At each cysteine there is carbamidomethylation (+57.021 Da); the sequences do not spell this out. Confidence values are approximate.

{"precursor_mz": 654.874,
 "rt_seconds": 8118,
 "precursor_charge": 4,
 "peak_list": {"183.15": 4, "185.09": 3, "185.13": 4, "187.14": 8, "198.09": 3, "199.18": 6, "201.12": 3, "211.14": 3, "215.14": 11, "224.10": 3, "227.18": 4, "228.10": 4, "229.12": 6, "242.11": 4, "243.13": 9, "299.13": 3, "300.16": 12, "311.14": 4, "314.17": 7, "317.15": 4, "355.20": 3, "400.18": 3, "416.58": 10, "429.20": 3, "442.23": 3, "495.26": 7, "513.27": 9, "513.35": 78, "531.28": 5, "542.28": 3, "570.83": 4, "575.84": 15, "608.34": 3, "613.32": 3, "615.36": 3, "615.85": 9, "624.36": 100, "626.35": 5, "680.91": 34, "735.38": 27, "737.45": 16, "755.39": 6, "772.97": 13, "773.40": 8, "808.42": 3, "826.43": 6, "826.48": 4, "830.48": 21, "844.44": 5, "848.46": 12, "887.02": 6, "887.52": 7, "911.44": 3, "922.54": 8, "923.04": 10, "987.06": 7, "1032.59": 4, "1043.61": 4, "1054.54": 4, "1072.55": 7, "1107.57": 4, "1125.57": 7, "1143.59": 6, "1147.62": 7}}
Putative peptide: ASGTTLLEALDAILPPARPTDKPLR
Reliability: almost certain
Modified residues: none
Molecular formula: C116H198N32O36
Calculated mass: 2615.4647 Da
Share of listed intensity explained: 84%
Bonds covered: 13 of 24
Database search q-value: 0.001
Precursor neutral mass: 2615.467 Da
Specificity: one end was not made by the enzyme
Residues whose order the peaks leave open: A1-T4, T5-L6, P16-R18, P19-D21, K22-R25
Peak assignments: 624.36 (y11++), 513.35 (y4), 680.91 (y12++), 830.48 (y15++), 737.45 (y13++), 575.84 (y10++), 772.97 (y14++), 300.16 (int(ALD)), 215.14 (int(TL)), 923.04 (y17++ 13C), 416.58 (y11+++), 513.27 (b6-H2O), 243.13 (int(LE)), 615.85 (y11-NH3++), 187.14 (int(TL-CO)), 773.40 (b8), 922.54 (y17++), 1125.57 (b12-H2O), 1072.55 (b11), 887.52 (y16++ 13C), 314.17 (int(LEA)), 987.06 (y18++), 199.18 (int(LL-CO)), 826.43 (b9-H2O), 229.12 (int(LD)), 887.02 (y16++), 1143.59 (b12), 755.39 (b8-H2O), 626.35 (b7-H2O), 844.44 (b9), 531.28 (b6), 185.13 (int(AL)), 1054.54 (b11-H2O), 826.48 (y7), 317.15 (b4), 227.18 (int(LL)), 1043.61 (y19++), 183.15 (int(LP-CO)), 615.36 (y17+++), 429.20 (int(EALD)), 201.12 (int(LD-CO)), 400.18 (b5-H2O), 198.09 (b3-H2O), 211.14 (int(LP)), 299.13 (b4-H2O), 442.23 (int(PTDK))

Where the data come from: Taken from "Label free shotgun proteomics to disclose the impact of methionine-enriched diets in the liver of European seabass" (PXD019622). Sample from Dicentrarchus labrax. Conditions of this sample: material: liver; time: 85 days of feeding. Protease for the digest: trypsin. Note that the instrument was Q Exactive.